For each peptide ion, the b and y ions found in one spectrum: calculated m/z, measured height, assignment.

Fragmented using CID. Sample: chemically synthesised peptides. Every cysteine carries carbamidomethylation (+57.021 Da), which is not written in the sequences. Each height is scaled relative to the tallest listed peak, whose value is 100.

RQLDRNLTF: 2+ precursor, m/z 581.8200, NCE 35
ion at 166.0863, 4 (y1)
ion at 267.1339, 10 (y2)
ion at 285.1670, 4 (b2)
ion at 325.6847, 6 (y5^2)
ion at 335.1932, 12 (b5^2)
ion at 380.2180, 15 (y3)
ion at 392.2146, 15 (b6^2)
ion at 398.2510, 43 (b3)
ion at 448.7567, 13 (b7^2)
ion at 494.2609, 4 (y4)
ion at 499.2805, 30 (b8^2)
ion at 503.7694, 7 (y8^2)
ion at 513.2780, 100 (b4)
ion at 650.3621, 97 (y5)
ion at 669.3791, 4 (b5)
ion at 765.3890, 7 (y6)
ion at 878.4730, 9 (y7)
ion at 896.5061, 3 (b7)
ion at 997.5538, 3 (b8)
ion at 1006.5316, 15 (y8)

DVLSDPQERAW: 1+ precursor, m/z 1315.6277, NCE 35
ion at 432.2354, 3 (y3)
ion at 786.3893, 100 (y6)
ion at 1040.5007, 2 (b9)
ion at 1111.5378, 3 (b10)
ion at 1200.6007, 16 (y10)

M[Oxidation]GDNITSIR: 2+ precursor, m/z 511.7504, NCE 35
ion at 175.1190, 9 (y1)
ion at 205.0641, 8 (b2)
ion at 288.2030, 9 (y2)
ion at 320.0911, 9 (b3)
ion at 375.2350, 41 (y3)
ion at 409.7220, 3 (y7^2)
ion at 434.1340, 12 (b4)
ion at 438.2327, 3 (y8^2)
ion at 476.2827, 100 (y4)
ion at 547.2181, 37 (b5)
ion at 589.3668, 21 (y5)
ion at 648.2657, 10 (b6)
ion at 703.4097, 29 (y6)
ion at 735.2978, 3 (b7)
ion at 818.4366, 12 (y7)
ion at 848.3818, 4 (b8)
ion at 875.4581, 9 (y8)

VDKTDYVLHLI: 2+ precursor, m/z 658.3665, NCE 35
ion at 245.1860, 9 (y2)
ion at 343.1976, 36 (b3)
ion at 382.2449, 9 (y3)
ion at 411.2056, 18 (b7^2)
ion at 495.3289, 9 (y4)
ion at 536.2771, 45 (b9^2)
ion at 551.3188, 45 (y9^2)
ion at 559.2722, 55 (b5)
ion at 592.8192, 100 (b10^2)
ion at 594.3973, 27 (y5)
ion at 608.8323, 18 (y10^2)
ion at 757.4607, 9 (y6)
ion at 821.4039, 18 (b7)
ion at 872.4876, 18 (y7)
ion at 934.4880, 18 (b8)
ion at 973.5353, 27 (y8)
ion at 1071.5470, 18 (b9)

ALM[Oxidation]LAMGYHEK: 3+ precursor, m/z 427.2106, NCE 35
ion at 185.1284, 10 (b2)
ion at 276.1554, 1 (y2)
ion at 317.1532, 3 (y5^2)
ion at 332.1638, 7 (b3)
ion at 382.6734, 6 (y6^2)
ion at 413.2143, 4 (y3)
ion at 418.1920, 6 (y7^2)
ion at 445.2479, 2 (b4)
ion at 474.7340, 21 (y8^2)
ion at 502.7383, 2 (b9^2)
ion at 516.2850, 15 (b5)
ion at 548.2517, 100 (y9^2)
ion at 567.2595, 1 (b10^2)
ion at 576.2776, 2 (y4)
ion at 604.7938, 6 (y10^2)
ion at 633.2991, 8 (y5)
ion at 764.3396, 5 (y6)
ion at 835.3767, 3 (y7)

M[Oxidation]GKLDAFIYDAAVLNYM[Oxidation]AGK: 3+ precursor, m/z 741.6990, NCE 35
ion at 275.1714, 9 (y3)
ion at 293.1387, 2 (y5^2)
ion at 350.1602, 1 (y6^2)
ion at 422.2068, 12 (y4)
ion at 446.2432, 2 (b4)
ion at 446.7335, 4 (b8^2)
ion at 456.2364, 3 (y8^2)
ion at 491.7549, 3 (y9^2)
ion at 527.2735, 3 (y10^2)
ion at 528.2651, 3 (b9^2)
ion at 561.2701, 2 (b5)
ion at 584.7870, 2 (y11^2)
ion at 585.2701, 28 (y5)
ion at 621.2972, 31 (b11^2)
ion at 632.3073, 9 (b6)
ion at 656.8157, 84 (b12^2)
ion at 666.3187, 9 (y12^2)
ion at 699.3130, 74 (y6)
ion at 706.3500, 100 (b13^2)
ion at 722.8607, 51 (y13^2)
ion at 762.8920, 33 (b14^2)
ion at 779.3756, 8 (b7)
ion at 796.3949, 5 (y14^2)
ion at 812.3971, 69 (y7)
ion at 819.9135, 20 (b15^2)
ion at 831.9135, 2 (y15^2)
ion at 889.4269, 2 (y16^2)
ion at 892.4597, 15 (b8)
ion at 901.4451, 27 (b16^2)
ion at 911.4655, 28 (y8)
ion at 945.9689, 4 (y17^2)
ion at 974.9628, 33 (b17^2)
ion at 982.5026, 17 (y9)
ion at 1010.0164, 1 (y18^2)
ion at 1010.4814, 32 (b18^2)
ion at 1038.5271, 8 (y19^2)
ion at 1053.5398, 4 (y10)
ion at 1055.5231, 4 (b9)
ion at 1168.5667, 3 (y11)
ion at 1170.5499, 2 (b10)
ion at 1241.5870, 2 (b11)
ion at 1312.6241, 2 (b12)

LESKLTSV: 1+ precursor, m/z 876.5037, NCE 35
ion at 330.1660, 5 (b3)
ion at 458.2609, 33 (b4)
ion at 547.3450, 12 (y5)
ion at 571.3450, 91 (b5)
ion at 634.3770, 72 (y6)
ion at 672.3926, 100 (b6)
ion at 759.4247, 98 (b7)
ion at 763.4196, 2 (y7)

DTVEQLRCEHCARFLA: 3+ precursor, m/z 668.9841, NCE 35
ion at 217.0819, 3 (b2)
ion at 437.7213, 9 (y7^2)
ion at 445.1929, 3 (b4)
ion at 506.3085, 3 (y4)
ion at 566.2586, 2 (b9^2)
ion at 573.2515, 4 (b5)
ion at 577.3456, 14 (y5)
ion at 582.2579, 4 (y9^2)
ion at 634.7880, 14 (b10^2)
ion at 660.3084, 24 (y10^2)
ion at 686.3356, 2 (b6)
ion at 714.8033, 6 (b11^2)
ion at 716.8505, 24 (y11^2)
ion at 737.3763, 27 (y6)
ion at 750.3219, 3 (b12^2)
ion at 780.8798, 39 (y12^2)
ion at 828.3725, 9 (b13^2)
ion at 842.4366, 4 (b7)
ion at 845.4011, 100 (y13^2)
ion at 874.4352, 11 (y7)
ion at 894.9352, 69 (y14^2)
ion at 901.9067, 7 (b14^2)
ion at 945.4591, 2 (y15^2)
ion at 958.4487, 5 (b15^2)
ion at 1002.4673, 2 (b8)
ion at 1003.4778, 2 (y8)
ion at 1131.5099, 7 (b9)
ion at 1163.5084, 1 (y9)

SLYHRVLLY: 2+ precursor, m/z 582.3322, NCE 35
ion at 182.0812, 3 (y1)
ion at 201.1234, 2 (b2)
ion at 295.1652, 13 (y2)
ion at 329.1770, 2 (b5^2)
ion at 378.7112, 14 (b6^2)
ion at 400.7425, 9 (y6^2)
ion at 435.2532, 51 (b7^2)
ion at 482.2742, 32 (y7^2)
ion at 491.7953, 100 (b8^2)
ion at 501.2456, 8 (b4)
ion at 538.8162, 3 (y8^2)
ion at 657.3467, 6 (b5)
ion at 663.4188, 15 (y5)
ion at 756.4152, 10 (b6)
ion at 800.4777, 20 (y6)
ion at 869.4992, 28 (b7)
ion at 963.5411, 12 (y7)
ion at 982.5833, 5 (b8)

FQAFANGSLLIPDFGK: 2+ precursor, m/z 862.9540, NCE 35
ion at 276.1343, 2 (b2)
ion at 347.1714, 3 (b3)
ion at 351.2027, 7 (y3)
ion at 466.2296, 2 (y4)
ion at 494.2398, 1 (b4)
ion at 563.2824, 100 (y5)
ion at 565.2769, 5 (b5)
ion at 676.3665, 15 (y6)
ion at 679.3198, 2 (b6)
ion at 725.3904, 2 (y14^2)
ion at 736.3413, 1 (b7)
ion at 789.4505, 8 (y7)
ion at 823.3734, 4 (b8)
ion at 902.5346, 5 (y8)
ion at 936.4574, 2 (b9)
ion at 989.5666, 3 (y9)
ion at 1046.5880, 5 (y10)
ion at 1049.5415, 9 (b10)
ion at 1160.6310, 7 (y11)
ion at 1162.6255, 39 (b11)
ion at 1231.6681, 7 (y12)
ion at 1378.7366, 4 (y13)
ion at 1449.7737, 5 (y14)
ion at 1521.7737, 2 (b14)
ion at 1578.7952, 1 (b15)